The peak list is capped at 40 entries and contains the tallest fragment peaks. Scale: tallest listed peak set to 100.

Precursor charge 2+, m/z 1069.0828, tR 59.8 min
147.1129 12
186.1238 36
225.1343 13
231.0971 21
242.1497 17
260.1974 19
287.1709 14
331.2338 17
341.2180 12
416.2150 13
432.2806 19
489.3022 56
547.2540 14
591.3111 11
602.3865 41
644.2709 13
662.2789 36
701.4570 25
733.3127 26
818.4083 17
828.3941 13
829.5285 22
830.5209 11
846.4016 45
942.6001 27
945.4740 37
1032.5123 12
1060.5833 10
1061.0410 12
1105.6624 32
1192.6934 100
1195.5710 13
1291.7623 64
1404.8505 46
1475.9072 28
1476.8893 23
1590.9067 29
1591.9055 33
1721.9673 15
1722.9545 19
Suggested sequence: GKTEMDALVSYLQVLGTAIK
Est. probability: 99%
Modifications: none | Formula: C95H161N23O30S | Precursor mass error: +0.5 ppm | Share of listed intensity explained: 86% | Cleavages seen: 17 of 19 | Neutral mass: 2136.151 Da | Order not fixed by the main ion series: G1-K2, L12-Q13
Interpreted peaks:
147.1129 12 y1
186.1238 36 b2
225.1343 13 unknown
231.0971 21 int. TE
242.1497 17 int. LQ
260.1974 19 y2
287.1709 14 b3
331.2338 17 y3
341.2180 12 int. LQV
416.2150 13 b4
432.2806 19 y4
489.3022 56 y5
547.2540 14 b5
591.3111 11 unknown
602.3865 41 y6
644.2709 13 b6-H2O
662.2789 36 b6
701.4570 25 y7
733.3127 26 b7
818.4083 17 a8
828.3941 13 b8-H2O
829.5285 22 unknown
830.5209 11 unknown
846.4016 45 b8
942.6001 27 y9
945.4740 37 b9
1032.5123 12 b10
1060.5833 10 parent-NH3++
1061.0410 12 unknown
1105.6624 32 y10
1192.6934 100 y11
1195.5710 13 b11
1291.7623 64 y12
1404.8505 46 y13
1475.9072 28 unknown
1476.8893 23 unknown
1590.9067 29 y15
1591.9055 33 y15 iso1
1721.9673 15 y16
1722.9545 19 unknown

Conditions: Peptides were produced with trypsin as the protease. The spectra were recorded on Q Exactive.